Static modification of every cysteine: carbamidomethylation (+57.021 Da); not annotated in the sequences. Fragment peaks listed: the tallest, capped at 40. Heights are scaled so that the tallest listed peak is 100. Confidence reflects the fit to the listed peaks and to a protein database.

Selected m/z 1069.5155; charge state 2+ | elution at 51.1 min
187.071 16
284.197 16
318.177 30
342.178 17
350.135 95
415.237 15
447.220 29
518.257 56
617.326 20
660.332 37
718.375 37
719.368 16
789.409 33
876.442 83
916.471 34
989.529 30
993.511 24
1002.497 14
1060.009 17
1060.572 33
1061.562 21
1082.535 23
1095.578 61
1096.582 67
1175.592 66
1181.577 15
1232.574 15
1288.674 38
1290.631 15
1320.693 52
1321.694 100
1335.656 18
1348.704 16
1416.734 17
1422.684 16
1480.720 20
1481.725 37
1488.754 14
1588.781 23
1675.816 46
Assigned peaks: 350.135 -> b3; 876.442 -> y9; 1175.592 -> y12; 518.257 -> y5; 1675.816 -> y17; 1288.674 -> y13; 718.375 -> y7; 1060.572 -> y11; 789.409 -> y8; 989.529 -> y10; 318.177 -> y3; 447.220 -> y4; 1588.781 -> y16; 617.326 -> y6; 1416.734 -> y14; 187.071 -> b2
Best match: GEYLSGS(+27.99)QLDALSATVAEGNK (probable, 85%)
Modified residues: formylation on S7 | Elemental formula: C90H144N24O36 | Monoisotopic mass: 2137.0175 Da | Error: -0.5 ppm | Share of listed intensity explained: 49% | Bond coverage: 16 of 20 | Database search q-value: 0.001 | Organism: Synechocystis sp. | Measured neutral mass: 2137.016 Da

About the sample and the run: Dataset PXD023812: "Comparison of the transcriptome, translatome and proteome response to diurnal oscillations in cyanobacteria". Sampled organism(s): Synechocystis sp. PCC 6803 substr. GT-I. Experimental condition: strain: PCC 6803 substrain GT-I; material: cells; medium: BG-11; setting: turbidostat photobioreactor, artificial day-night light regime, 7% CO2. The peptides result from digestion with trypsin. Fragmentation was carried out by HCD, with Q Exactive HF as the instrument.